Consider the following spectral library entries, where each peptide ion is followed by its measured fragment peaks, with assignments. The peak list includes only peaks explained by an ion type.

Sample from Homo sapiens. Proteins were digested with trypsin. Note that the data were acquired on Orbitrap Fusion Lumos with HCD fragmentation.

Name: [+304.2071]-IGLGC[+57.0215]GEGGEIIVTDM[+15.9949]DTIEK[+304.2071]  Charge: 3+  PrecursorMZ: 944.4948
187.071: 10 "internal-GE"
244.093: 21 "internal-GEG"
263.070: 12 "internal-DM[+15.9949]"
364.117: 9 "internal-TDM[+15.9949]"
418.299: 33 "b1"
451.320: 62 "y1"
475.320: 11 "b2"
479.144: 12 "internal-TDM[+15.9949]D"
562.353: 10 "y2-18"
580.363: 100 "y2"
588.405: 34 "b3"
645.426: 19 "b4"
693.447: 35 "y3"
794.494: 30 "y4"
805.456: 35 "b5"
862.478: 14 "b6"
909.521: 25 "y5"
991.520: 47 "b7"
1048.542: 14 "b8"
1056.556: 9 "y6"
1105.563: 16 "b9"
1107.583: 13 "y7-64"
1171.582: 13 "y7"
1206.610: 7 "a10"
1208.632: 23 "y8-64"
1234.605: 98 "b10"
1272.631: 25 "y8"
1307.701: 14 "y9-64"
1347.689: 58 "b11"
1371.699: 14 "y9"
1460.773: 32 "b12"
1559.840: 18 "b13"
ID confidence: 99%

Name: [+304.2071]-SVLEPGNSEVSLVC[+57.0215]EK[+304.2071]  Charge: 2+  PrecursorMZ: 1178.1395
305.214: 18 "intact tag"
392.246: 31 "b1"
451.320: 69 "y1"
491.315: 34 "b2"
604.399: 40 "b3"
733.442: 100 "b4"
740.394: 43 "y3"
839.461: 24 "y4"
1039.577: 26 "y6"
1169.633: 17 "prec-17(2+)"
1622.837: 37 "y12"
1623.840: 61 "y12 iso1"
ID confidence: 99%